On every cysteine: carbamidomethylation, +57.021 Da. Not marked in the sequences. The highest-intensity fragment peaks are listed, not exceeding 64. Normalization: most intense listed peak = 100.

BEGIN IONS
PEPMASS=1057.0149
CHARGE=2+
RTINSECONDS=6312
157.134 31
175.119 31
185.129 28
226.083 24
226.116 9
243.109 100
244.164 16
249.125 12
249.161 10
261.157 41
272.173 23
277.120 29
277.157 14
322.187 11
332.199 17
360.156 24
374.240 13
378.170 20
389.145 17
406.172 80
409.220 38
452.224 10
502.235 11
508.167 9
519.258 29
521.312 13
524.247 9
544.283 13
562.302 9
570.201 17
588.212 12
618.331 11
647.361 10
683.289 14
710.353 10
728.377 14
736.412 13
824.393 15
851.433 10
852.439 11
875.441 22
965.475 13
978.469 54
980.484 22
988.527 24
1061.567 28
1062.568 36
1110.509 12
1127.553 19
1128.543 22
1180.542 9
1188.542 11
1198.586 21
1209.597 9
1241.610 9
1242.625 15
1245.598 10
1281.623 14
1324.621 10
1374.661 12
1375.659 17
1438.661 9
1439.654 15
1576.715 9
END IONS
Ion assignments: 261.157 is y2, 1062.568 is y9 iso1, 157.134 is a2, 185.129 is b2, 1061.567 is y9, 1375.659 is y12-CH4SO iso1, 332.199 is b3, 1439.654 is y12 iso1, 544.283 is b5-H2O, 374.240 is y3, 736.412 is y6, 521.312 is y4, 1374.661 is y12-CH4SO, 852.439 is y7 iso1, 851.433 is y7, 1438.661 is y12
Rank 1: AIFETIDDM[Oxidation]PLDNTFINK, 0.99
Modifications: oxidation on M9; Molecular formula: C94H145N21O32S; Theoretical neutral mass: 2112.0085 Da; Error: +3.2 ppm; Bond coverage: 9 of 17; Source protein: deoxyribose-phosphate aldolase (A0A8R2AQK8); Position in protein: 4-21; Measured neutral mass: 2112.015 Da; Residues the ladder does not order: A1-I2, E4-I6, D7-M9, P10-L11, N13-T14, N17-K18

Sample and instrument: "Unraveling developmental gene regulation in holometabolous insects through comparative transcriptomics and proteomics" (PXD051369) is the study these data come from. This one is from Bombyx mori. Digestion enzyme: trypsin. Fragmentation: HCD; instrument: Orbitrap Exploris 480.